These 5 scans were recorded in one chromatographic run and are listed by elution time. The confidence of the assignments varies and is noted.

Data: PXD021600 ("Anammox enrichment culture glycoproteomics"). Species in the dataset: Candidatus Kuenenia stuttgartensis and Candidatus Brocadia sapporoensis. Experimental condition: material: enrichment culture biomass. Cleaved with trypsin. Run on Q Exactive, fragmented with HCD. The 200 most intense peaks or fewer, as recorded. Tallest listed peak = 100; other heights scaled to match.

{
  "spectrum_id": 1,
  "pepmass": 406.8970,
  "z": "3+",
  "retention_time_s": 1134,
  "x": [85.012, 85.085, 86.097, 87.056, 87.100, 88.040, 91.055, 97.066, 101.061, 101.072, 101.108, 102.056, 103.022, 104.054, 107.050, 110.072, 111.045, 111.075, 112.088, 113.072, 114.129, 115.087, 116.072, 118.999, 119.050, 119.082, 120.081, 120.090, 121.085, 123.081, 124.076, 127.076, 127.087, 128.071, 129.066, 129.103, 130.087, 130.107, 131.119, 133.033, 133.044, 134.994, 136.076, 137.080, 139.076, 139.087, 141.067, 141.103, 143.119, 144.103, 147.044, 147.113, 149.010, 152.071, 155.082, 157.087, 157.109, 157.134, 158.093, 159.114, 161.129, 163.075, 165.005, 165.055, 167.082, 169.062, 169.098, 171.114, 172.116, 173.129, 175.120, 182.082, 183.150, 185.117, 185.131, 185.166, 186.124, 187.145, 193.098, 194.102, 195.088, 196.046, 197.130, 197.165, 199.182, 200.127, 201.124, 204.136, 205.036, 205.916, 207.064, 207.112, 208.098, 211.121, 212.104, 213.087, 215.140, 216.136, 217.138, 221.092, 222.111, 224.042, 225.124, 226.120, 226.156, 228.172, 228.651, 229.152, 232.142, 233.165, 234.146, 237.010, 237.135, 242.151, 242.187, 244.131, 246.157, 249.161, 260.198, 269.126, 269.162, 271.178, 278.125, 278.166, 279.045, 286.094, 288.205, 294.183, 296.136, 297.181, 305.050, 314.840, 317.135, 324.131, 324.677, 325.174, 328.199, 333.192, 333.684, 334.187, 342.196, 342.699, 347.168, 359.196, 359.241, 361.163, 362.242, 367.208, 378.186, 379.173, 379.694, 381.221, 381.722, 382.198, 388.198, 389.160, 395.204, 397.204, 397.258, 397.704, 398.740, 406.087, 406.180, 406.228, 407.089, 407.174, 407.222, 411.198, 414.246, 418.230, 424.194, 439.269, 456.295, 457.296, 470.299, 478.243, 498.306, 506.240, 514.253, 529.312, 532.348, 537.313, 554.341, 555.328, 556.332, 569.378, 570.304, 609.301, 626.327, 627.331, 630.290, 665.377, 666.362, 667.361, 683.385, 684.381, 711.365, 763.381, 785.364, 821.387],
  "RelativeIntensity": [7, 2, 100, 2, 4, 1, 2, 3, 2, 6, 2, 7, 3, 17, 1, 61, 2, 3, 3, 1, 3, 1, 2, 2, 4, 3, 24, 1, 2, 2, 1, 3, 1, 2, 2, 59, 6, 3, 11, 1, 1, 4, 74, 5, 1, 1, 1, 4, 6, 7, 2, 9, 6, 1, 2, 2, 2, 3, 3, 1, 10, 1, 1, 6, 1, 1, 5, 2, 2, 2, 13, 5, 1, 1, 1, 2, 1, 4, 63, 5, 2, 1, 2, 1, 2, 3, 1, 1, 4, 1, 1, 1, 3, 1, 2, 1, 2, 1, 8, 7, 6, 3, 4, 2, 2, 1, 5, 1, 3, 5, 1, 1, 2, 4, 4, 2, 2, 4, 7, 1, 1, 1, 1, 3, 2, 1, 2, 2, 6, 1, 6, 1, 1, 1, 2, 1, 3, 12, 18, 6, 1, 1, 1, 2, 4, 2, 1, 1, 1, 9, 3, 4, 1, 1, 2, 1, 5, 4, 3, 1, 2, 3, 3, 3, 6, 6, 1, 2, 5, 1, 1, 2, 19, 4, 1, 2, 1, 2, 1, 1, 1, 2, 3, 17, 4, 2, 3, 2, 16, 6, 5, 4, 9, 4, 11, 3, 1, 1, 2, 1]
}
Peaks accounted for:
175.120	y1
288.205	y2
359.241	y3
456.295	y4
228.651	y4 2+
297.181	y5 2+
414.246	b4
626.327	b6
763.381	b7
382.198	b7 2+
157.109	y1-H2O
158.093	y1-NH3
271.178	y2-NH3
439.269	y4-NH3
609.301	b6-NH3
86.097	imm(L/I)
88.040	imm(D)
110.072	imm(H)
112.088	imm(R-NH3)
87.100	imm(L/I) iso1
111.075	imm(H) iso1
229.152	y4 2+ iso1
457.296	y4 iso1
627.331	b6 iso1
Rank 1: RGLSPDHPAIR [moderate, 65%]
Measured neutral mass: 1217.669 Da

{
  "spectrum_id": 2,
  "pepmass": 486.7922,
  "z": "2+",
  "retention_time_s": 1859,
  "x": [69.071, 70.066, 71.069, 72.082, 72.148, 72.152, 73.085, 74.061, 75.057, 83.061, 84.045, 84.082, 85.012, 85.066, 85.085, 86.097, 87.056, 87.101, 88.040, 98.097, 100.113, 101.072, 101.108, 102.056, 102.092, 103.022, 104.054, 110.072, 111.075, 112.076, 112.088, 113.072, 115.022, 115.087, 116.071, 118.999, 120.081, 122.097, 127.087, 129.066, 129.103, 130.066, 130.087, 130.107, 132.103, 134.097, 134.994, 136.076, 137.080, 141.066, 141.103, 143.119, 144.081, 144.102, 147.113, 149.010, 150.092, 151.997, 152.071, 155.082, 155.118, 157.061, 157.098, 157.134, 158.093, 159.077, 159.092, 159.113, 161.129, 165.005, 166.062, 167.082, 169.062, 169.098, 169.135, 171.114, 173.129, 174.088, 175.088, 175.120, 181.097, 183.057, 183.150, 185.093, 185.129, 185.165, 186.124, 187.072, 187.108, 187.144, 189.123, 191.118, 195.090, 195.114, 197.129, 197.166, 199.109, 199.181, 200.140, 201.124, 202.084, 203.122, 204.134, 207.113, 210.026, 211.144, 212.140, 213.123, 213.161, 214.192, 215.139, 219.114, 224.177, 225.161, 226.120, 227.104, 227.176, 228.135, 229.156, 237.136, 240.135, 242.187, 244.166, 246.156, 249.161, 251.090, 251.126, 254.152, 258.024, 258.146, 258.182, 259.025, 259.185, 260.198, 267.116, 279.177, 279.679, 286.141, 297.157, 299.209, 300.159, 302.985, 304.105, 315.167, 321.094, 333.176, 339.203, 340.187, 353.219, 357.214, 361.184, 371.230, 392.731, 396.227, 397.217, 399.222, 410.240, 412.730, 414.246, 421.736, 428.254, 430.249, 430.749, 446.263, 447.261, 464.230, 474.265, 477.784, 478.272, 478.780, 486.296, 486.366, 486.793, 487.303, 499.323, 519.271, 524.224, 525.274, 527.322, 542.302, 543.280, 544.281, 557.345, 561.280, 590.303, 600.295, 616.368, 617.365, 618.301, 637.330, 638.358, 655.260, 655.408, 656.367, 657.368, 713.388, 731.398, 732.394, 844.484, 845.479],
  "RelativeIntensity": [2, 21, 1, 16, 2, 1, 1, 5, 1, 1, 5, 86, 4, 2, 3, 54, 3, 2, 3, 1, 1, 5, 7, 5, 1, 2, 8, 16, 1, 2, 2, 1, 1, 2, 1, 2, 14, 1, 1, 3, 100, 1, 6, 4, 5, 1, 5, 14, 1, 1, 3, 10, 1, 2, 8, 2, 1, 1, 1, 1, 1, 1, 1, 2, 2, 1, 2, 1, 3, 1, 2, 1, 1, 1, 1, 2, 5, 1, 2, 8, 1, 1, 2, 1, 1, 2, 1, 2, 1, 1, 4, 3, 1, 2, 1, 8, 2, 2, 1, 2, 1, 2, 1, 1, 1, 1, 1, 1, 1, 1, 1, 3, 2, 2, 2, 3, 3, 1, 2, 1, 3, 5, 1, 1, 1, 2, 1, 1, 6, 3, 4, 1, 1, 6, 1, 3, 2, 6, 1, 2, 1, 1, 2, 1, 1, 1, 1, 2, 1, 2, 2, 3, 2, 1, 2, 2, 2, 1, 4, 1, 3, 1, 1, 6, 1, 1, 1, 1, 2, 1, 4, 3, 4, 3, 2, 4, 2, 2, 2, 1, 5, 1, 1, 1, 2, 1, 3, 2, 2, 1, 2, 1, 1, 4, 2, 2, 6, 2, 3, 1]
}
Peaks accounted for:
132.103	y1
189.123	y2
446.263	y4
616.368	y6
731.398	y7
844.484	y8
242.187	b2
357.214	b3
527.322	b5
655.408	b6
392.731	b7 2+
171.114	y2-H2O
300.159	y3-H2O
428.254	y4-H2O
713.388	y7-H2O
224.177	b2-H2O
225.161	b2-NH3
339.203	b3-H2O
340.187	b3-NH3
396.227	b4-H2O
199.109	b4-NH3 2+
412.730	b8-NH3 2+
101.108	a1
214.192	a2
499.323	a5
477.784	precursor-H2O 2+
478.272	precursor-NH3 2+
486.793	precursor 2+
84.045	imm(E-H2O)
84.082	imm(K-NH3)
86.097	imm(L/I)
88.040	imm(D)
102.056	imm(E)
85.085	imm(K-NH3) iso1
87.101	imm(L/I) iso1
Rank 1: KLDGLKEGI [moderate, 70%] / KLDGLEKGI [very low, 10%]
Measured neutral mass: 971.570 Da

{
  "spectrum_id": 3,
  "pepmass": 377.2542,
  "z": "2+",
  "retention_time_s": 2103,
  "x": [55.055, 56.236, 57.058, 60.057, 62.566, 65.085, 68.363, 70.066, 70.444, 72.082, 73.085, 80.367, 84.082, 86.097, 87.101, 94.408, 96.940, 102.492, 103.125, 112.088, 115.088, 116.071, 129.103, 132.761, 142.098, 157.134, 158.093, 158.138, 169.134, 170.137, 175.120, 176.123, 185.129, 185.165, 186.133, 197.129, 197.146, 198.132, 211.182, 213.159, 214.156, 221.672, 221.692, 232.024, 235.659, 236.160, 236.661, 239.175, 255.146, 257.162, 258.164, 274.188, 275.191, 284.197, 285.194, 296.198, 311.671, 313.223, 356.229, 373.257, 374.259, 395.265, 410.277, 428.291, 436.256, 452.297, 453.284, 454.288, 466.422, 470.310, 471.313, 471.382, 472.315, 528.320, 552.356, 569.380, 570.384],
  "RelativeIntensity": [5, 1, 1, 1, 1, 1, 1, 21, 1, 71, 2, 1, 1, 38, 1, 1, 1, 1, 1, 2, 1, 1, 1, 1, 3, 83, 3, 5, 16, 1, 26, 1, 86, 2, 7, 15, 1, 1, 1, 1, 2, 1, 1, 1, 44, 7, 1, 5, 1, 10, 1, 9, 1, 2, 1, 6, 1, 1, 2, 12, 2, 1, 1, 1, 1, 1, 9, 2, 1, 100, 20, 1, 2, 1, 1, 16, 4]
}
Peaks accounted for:
175.120	y1
274.188	y2
373.257	y3
470.310	y4
235.659	y4 2+
569.380	y5
285.194	y5 2+
185.129	b2
284.197	b3
158.093	y1-NH3
257.162	y2-NH3
356.229	y3-NH3
452.297	y4-H2O
453.284	y4-NH3
552.356	y5-NH3
157.134	a2
169.134	internal-VP-CO
185.165	internal-LV-CO
197.129	internal-VP
213.159	internal-LV
296.198	internal-VPV
395.265	internal-VPVV
70.066	imm(P)
72.082	imm(V)
86.097	imm(L/I)
112.088	imm(R-NH3)
73.085	imm(V) iso1
87.101	imm(L/I) iso1
158.138	a2 iso1
170.137	internal-VP-CO iso1
176.123	y1 iso1
186.133	b2 iso1
198.132	internal-VP iso1
236.160	y4 2+ iso1
236.661	y4 2+ iso2
258.164	y2-NH3 iso1
275.191	y2 iso1
374.259	y3 iso1
454.288	y4-NH3 iso1
471.313	y4 iso1
472.315	y4 iso2
570.384	y5 iso1
Rank 1: ALVPVVR [high, 85%]
Measured neutral mass: 752.494 Da

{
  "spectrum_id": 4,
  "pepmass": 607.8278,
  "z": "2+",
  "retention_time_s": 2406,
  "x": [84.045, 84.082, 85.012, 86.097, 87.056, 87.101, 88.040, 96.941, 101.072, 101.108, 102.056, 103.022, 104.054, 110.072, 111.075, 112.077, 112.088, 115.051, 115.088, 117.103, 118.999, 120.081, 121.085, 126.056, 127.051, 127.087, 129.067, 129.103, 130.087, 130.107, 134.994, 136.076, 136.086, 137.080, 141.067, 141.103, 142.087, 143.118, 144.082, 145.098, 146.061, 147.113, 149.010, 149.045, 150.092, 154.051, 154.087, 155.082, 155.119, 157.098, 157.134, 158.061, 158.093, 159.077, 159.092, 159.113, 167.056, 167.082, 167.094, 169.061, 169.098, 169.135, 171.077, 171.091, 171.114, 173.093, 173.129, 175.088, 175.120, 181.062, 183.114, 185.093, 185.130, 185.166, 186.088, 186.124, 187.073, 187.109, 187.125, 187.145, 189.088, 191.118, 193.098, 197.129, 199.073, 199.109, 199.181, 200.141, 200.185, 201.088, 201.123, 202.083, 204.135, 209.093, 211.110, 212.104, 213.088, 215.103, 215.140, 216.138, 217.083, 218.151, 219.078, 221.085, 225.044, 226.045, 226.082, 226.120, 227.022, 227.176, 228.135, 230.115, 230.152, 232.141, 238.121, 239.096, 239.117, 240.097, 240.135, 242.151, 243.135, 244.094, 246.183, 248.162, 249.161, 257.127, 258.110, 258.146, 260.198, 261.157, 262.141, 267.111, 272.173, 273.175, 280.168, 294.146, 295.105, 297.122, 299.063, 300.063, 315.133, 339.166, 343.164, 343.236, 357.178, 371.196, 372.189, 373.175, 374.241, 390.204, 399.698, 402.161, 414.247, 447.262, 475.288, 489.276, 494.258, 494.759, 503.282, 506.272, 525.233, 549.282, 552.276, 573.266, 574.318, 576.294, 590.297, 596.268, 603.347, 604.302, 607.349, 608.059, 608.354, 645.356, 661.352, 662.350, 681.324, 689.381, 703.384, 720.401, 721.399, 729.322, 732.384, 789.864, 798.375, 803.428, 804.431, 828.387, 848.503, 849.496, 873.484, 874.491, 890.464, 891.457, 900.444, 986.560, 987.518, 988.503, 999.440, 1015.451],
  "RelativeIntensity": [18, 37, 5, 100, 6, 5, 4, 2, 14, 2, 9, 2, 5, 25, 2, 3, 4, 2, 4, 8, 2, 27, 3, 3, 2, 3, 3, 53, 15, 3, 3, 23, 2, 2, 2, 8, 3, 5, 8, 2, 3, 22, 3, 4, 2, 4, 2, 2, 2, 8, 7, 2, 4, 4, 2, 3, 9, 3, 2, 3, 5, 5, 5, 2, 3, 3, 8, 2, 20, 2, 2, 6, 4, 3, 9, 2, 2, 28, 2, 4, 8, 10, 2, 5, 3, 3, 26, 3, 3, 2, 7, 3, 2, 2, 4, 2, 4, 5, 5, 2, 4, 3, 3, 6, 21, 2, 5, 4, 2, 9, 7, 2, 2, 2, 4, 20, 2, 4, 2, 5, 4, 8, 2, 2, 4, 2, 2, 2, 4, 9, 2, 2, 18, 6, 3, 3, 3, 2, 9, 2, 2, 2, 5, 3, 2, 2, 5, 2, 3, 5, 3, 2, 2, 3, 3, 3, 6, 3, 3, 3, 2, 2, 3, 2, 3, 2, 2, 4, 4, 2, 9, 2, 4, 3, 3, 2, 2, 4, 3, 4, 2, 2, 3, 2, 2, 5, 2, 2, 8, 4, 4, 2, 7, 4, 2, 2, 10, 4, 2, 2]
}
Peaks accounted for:
147.113	y1
262.141	y2
390.204	y3
503.282	y4
574.318	y5
645.356	y6
987.518	y9
494.258	y9 2+
228.135	b2
343.164	b3
129.103	y1-H2O
130.087	y1-NH3
372.189	y3-H2O
373.175	y3-NH3
371.196	y7-H2O 2+
549.282	y10-H2O 2+
211.110	b2-NH3
552.276	b5-H2O
200.141	a2
257.127	internal-NAA
357.178	internal-QDL
84.045	imm(Q-NH3)
84.082	imm(K-NH3)
86.097	imm(L/I)
87.056	imm(N)
88.040	imm(D)
101.072	imm(Q)
101.108	imm(K)
87.101	imm(L/I) iso1
130.107	y1-H2O iso1
494.759	y9 2+ iso1
Rank 1: VQDLNAALQDK [moderate, 65%]
Measured neutral mass: 1213.641 Da

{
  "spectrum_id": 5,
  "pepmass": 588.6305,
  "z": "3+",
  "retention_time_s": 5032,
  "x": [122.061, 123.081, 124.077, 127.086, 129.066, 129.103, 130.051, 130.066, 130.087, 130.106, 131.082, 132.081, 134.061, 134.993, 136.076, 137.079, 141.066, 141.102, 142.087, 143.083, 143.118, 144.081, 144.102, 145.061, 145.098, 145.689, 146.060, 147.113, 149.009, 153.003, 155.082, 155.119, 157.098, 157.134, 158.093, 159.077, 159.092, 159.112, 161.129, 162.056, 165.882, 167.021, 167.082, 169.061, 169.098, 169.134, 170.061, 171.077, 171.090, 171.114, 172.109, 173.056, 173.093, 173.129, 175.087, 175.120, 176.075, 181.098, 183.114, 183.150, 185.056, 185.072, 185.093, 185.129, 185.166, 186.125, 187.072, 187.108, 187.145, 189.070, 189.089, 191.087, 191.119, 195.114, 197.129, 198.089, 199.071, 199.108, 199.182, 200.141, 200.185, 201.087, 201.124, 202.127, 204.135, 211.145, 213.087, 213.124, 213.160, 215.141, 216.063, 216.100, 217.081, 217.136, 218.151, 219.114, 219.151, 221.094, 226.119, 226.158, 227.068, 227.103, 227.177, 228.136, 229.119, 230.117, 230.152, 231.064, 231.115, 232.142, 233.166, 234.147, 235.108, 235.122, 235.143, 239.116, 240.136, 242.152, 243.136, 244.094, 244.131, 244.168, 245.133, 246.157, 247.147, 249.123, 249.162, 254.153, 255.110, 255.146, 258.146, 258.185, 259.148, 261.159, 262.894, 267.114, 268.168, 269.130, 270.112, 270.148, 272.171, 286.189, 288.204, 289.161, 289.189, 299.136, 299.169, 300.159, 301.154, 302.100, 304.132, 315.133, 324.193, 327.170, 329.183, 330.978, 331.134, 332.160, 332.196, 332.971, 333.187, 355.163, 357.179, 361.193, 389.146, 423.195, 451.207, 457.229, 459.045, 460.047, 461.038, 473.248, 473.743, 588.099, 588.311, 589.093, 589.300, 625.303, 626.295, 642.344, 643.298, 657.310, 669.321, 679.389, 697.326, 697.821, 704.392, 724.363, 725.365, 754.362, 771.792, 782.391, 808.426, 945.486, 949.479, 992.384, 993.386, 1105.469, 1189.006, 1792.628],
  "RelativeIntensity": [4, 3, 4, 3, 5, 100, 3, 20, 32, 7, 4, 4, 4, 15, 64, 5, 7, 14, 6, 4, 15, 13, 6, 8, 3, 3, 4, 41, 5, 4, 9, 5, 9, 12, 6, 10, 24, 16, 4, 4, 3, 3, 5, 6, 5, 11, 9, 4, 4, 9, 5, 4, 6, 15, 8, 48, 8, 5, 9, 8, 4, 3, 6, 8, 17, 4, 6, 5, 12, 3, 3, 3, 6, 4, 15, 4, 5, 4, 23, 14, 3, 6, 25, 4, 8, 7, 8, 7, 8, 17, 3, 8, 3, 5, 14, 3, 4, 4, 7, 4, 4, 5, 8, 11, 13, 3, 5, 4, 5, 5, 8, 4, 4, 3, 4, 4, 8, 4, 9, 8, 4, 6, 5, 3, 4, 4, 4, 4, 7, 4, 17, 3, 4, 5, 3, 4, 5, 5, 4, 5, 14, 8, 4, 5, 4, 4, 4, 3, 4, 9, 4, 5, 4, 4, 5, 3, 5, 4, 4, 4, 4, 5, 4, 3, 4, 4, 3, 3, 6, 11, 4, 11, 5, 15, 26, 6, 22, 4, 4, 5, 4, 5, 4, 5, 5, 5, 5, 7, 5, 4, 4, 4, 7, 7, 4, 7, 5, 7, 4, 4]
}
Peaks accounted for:
147.113	y1
218.151	y2
289.189	y3
145.098	y3 2+
679.389	y6
808.426	y7
945.486	y8
473.248	y8 2+
697.326	y12 2+
145.061	b2
258.146	b3
129.103	y1-H2O
130.087	y1-NH3
200.141	y2-H2O
201.124	y2-NH3
240.136	b3-H2O
230.152	a3
302.100	internal-DDA
457.229	internal-LIDD
136.076	imm(Y)
137.079	imm(Y) iso1
202.127	y2-NH3 iso1
259.148	b3 iso1
697.821	y12 2+ iso1
Rank 1: SGLIDDAFHEYNIAAK [high, 90%]
Measured neutral mass: 1762.870 Da